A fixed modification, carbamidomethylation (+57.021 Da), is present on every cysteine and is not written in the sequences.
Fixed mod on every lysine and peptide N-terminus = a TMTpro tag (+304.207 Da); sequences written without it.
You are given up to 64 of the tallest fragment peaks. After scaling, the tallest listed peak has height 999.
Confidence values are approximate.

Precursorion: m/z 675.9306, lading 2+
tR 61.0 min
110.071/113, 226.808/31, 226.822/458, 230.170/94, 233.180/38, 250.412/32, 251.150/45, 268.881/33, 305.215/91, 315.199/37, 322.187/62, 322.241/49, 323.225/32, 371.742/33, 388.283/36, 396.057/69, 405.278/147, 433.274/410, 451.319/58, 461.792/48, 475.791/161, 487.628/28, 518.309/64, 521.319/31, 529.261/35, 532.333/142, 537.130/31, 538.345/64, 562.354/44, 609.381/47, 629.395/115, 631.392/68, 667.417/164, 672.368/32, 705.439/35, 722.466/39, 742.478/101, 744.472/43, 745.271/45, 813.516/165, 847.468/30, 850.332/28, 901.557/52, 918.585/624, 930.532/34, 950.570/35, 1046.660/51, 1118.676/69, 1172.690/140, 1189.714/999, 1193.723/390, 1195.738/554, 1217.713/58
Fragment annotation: 538.345: y4, 609.381: y5, 722.466: y6, 918.585: y8, 433.274: b1, 629.395: b3, 742.478: b4, 813.516: b5, 950.570: b6, 475.791: b6^2+, 532.333: b7^2+, 521.319: y4-NH3, 705.439: y6-NH3, 901.557: y8-NH3, 405.278: a1, 667.417: prec-NH3^2+, 322.187: IAH internal, 518.309: PVIAH internal, 631.392: PVIAHL internal, 110.071: immonium H, 305.215: tag ion
Candidate: QPVIAHLIR
Match confidence: 0.99
Lower-ranked matches: n/a
Formula: C56[13C]7H108N16[15N]2O14 | Precursor mass error: -0.1 ppm | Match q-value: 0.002 | Measured neutral mass: 1349.847 Da | Order taken from the database: P2-V3, I8-R9

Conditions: Digest: trypsin. MS/MS acquired on Orbitrap Fusion Lumos.